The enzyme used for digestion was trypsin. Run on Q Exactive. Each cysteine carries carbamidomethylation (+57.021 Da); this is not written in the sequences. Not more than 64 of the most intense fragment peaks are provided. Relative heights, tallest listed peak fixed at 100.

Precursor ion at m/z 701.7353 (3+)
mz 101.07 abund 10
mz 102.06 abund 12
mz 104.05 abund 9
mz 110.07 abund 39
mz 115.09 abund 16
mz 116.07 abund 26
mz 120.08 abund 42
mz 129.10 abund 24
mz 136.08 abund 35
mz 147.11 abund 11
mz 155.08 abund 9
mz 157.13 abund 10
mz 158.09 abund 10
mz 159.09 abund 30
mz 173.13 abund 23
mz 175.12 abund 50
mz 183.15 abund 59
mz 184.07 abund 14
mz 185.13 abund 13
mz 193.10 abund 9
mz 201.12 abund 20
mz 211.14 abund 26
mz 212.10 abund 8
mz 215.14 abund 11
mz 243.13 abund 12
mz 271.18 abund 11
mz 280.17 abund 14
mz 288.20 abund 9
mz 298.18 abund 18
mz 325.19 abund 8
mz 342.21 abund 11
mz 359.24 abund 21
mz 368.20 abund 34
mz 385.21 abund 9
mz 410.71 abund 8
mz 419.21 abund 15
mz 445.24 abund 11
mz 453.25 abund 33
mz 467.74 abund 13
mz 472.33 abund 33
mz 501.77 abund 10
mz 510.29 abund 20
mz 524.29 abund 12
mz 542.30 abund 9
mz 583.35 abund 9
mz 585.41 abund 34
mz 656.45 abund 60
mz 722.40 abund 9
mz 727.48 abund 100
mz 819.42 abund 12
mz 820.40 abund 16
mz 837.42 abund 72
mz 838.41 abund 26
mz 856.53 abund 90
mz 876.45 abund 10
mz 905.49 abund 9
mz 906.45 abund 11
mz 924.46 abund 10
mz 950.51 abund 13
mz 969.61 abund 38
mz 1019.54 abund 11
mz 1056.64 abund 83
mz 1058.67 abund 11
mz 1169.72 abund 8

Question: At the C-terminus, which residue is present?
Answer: Arginine, R.

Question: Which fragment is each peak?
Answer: 727.48 -> y7; 856.53 -> y8; 1056.64 -> y10; 837.42 -> b7; 656.45 -> y6; 183.15 -> int(PL-CO); 175.12 -> y1; 969.61 -> y9; 585.41 -> y5; 368.20 -> b3; 472.33 -> y4; 211.14 -> int(PL); 173.13 -> int(LS-CO); 359.24 -> y3; 201.12 -> int(LS); 298.18 -> int(PLS); 820.40 -> b7-NH3; 419.21 -> b7++; 280.17 -> int(PLS-H2O); 185.13 -> int(AL); 467.74 -> b8++; 243.13 -> int(LE); 524.29 -> b9++; 819.42 -> b7-H2O; 102.06 -> imm(E); 342.21 -> y3-NH3; 215.14 -> int(LE-CO); 271.18 -> y2-NH3; 157.13 -> int(AL-CO); 158.09 -> y1-NH3; 722.40 -> b6; 288.20 -> y2; 385.21 -> int(LEAA); 212.10 -> b2; 1169.72 -> y11

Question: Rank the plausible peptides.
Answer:
1. NPRPKEDPLSLEAALIAIR (high)

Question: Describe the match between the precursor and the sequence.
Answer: Against the calculated m/z of 701.7355, the error is -0.3 ppm.

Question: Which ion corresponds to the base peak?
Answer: The m/z 727.48 peak is y7, meaning the last 7 residues (AALIAIR), charge 1+.

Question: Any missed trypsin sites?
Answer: The count is 1, after K5.

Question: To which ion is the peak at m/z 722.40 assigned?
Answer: m/z 722.40 is b6: the first 6 residues (NPRPKE), charge 1+.